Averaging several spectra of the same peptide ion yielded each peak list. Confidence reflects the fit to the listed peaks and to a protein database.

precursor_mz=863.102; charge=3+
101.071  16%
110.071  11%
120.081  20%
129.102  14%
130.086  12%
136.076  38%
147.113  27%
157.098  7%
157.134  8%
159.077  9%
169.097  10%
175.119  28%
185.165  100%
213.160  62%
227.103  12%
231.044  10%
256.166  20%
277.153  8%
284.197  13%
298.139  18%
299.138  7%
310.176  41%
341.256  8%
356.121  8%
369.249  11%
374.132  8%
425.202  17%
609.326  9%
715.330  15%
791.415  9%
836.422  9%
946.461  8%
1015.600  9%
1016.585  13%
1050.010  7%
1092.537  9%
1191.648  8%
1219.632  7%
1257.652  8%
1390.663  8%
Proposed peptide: VIASTQPAQTTVYLEQPEAIDYK, carrying a sodium ion in place of a proton (+21.982 Da) at an undetermined site (confidence 90%)
Ions assigned:
ion	m/z
imm Q	101.071
y1-H2O	129.102
y1-NH3	130.086
imm Y	136.076
y1	147.113
internal AS	159.077
internal PA	169.097
a2	185.165
b2	213.160
internal YL	277.153
b3	284.197
y2	310.176
y3	425.202
y5	609.326
y18-NH3++	1050.010
y11	1390.663

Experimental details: Sample organism: Escherichia coli. Fragmentation: HCD.